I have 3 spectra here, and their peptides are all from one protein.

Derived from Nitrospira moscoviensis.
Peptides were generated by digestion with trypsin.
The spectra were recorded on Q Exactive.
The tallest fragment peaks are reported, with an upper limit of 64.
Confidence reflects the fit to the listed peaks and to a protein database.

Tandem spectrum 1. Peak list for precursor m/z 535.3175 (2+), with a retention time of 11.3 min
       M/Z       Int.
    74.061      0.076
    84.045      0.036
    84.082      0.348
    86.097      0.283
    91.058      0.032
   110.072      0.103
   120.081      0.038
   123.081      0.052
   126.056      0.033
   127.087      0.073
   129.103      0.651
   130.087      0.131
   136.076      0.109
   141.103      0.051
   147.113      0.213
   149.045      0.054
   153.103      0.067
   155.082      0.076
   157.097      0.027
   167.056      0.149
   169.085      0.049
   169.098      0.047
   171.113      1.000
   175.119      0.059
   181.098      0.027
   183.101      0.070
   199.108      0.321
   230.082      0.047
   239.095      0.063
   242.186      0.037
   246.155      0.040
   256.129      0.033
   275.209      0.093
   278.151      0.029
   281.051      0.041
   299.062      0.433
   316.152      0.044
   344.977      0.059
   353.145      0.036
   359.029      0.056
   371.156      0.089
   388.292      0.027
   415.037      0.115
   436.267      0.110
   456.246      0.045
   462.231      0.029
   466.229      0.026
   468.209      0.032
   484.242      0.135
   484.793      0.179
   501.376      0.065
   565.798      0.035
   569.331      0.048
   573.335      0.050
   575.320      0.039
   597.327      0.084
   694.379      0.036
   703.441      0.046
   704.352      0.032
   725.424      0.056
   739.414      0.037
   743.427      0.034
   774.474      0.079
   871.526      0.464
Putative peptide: TPPASDLLKK [0.99]
Ion assignments: 171.113: a2 | 129.103: y1-18 | 871.526: y8 | 84.082: immonium K-17 | 199.108: b2 | 86.097: immonium L/I | 147.113: y1 | 484.793: y9^2+ | 484.242: internal PASDL | 130.087: y1-17 | 436.267: y8^2+ | 275.209: y2 | 371.156: internal PASD | 597.327: internal PASDLL | 774.474: y7 | 74.061: a1 | 501.376: y4 | 141.103: internal PA-28 | 169.098: internal PA | 703.441: y6 | 316.152: internal SDL | 242.186: internal LK | 256.129: internal PAS | 468.209: internal PPASD | 278.151: b3-18 | 181.098: b2-18 | 388.292: y3

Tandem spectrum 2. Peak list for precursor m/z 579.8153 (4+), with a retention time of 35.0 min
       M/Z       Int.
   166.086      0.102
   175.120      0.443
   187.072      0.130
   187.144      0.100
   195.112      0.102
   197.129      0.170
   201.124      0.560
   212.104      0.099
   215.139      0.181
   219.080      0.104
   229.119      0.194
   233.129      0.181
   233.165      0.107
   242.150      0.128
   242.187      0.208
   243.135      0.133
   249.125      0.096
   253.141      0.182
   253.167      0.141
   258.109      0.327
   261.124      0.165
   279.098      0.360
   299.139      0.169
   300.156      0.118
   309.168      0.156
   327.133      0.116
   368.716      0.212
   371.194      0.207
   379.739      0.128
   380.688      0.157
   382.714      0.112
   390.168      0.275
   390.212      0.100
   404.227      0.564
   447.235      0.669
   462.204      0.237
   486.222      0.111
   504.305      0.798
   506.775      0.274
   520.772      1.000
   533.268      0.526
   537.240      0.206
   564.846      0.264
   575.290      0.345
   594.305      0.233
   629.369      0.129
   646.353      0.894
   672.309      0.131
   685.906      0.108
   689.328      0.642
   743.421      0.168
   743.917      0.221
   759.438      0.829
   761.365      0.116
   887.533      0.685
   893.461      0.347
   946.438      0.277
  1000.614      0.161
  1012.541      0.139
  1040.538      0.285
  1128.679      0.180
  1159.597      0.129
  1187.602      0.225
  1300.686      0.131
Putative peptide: KM(+15.99)ADLNAADLEGAIKIIEGTAR [0.99]
Ion assignments: 646.353: y6 | 759.438: y7 | 887.533: y8 | 689.328: b6 | 404.227: y4 | 201.124: internal DL-28 | 533.268: y5 | 175.120: y1 | 575.290: b5 | 258.109: internal AAD | 946.438: b9 | 564.846: y11^2+ | 462.204: b4 | 743.917: y14^2+ iso1 | 242.187: internal IK | 371.194: internal AADL | 229.119: internal DL | 215.139: internal LE-28 | 1128.679: y11 | 743.421: y14^2+ | 1000.614: y9 | 380.688: b7^2+ | 1012.541: y20-17^2+ | 243.135: internal LE | 672.309: b6-17 | 187.072: internal AD | 629.369: y12^2+ | 242.150: internal GAI | 300.156: internal ADL | 685.906: y13^2+ | 219.080: internal M(+15.99)A

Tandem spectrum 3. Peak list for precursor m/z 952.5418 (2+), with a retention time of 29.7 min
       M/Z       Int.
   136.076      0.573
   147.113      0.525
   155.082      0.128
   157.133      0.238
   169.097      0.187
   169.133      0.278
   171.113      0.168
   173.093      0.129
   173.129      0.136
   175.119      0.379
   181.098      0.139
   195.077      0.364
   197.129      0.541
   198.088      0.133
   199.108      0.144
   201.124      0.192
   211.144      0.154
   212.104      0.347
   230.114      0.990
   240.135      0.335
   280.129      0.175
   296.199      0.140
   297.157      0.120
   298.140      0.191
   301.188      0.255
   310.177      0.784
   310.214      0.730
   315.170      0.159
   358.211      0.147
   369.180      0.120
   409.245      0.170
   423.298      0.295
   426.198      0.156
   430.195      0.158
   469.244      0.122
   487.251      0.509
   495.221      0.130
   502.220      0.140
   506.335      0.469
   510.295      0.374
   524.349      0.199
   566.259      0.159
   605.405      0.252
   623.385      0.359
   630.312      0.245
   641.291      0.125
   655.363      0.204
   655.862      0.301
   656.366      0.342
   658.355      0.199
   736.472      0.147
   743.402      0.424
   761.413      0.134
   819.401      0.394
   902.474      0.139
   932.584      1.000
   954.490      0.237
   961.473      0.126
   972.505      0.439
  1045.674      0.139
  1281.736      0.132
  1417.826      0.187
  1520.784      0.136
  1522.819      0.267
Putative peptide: TQKEGDSIIPVIITVYK [0.99]
Ion assignments: 932.584: y8 | 230.114: b2 | 310.177: y2 | 310.214: internal IPV | 136.076: immonium Y | 197.129: internal PV | 147.113: y1 | 487.251: b4 | 972.505: b9 | 510.295: y4 | 623.385: y5 | 212.104: b2-18 | 423.298: internal IIPV | 169.133: internal PV-28 | 954.490: b9-18 | 524.349: internal PVIIT | 201.124: internal SI | 1417.826: y13 | 409.245: y3 | 315.170: internal KEG | 430.195: internal KEGD | 211.144: internal IP | 358.211: b3 | 736.472: y6 | 1045.674: y9 | 173.129: internal SI-28 | 641.291: b6-18 | 469.244: b4-18 | 297.157: internal KEG-18

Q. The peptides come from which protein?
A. Large ribosomal subunit protein uL11 (rplK, A0A0K2G9T3).

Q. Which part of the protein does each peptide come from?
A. TQKEGDSIIPVIITVYK (46-62), TPPASDLLKK (72-81), KMADLNAADLEGAIKIIEGTAR (112-133).

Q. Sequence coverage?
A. 49 out of 141 residues (35%).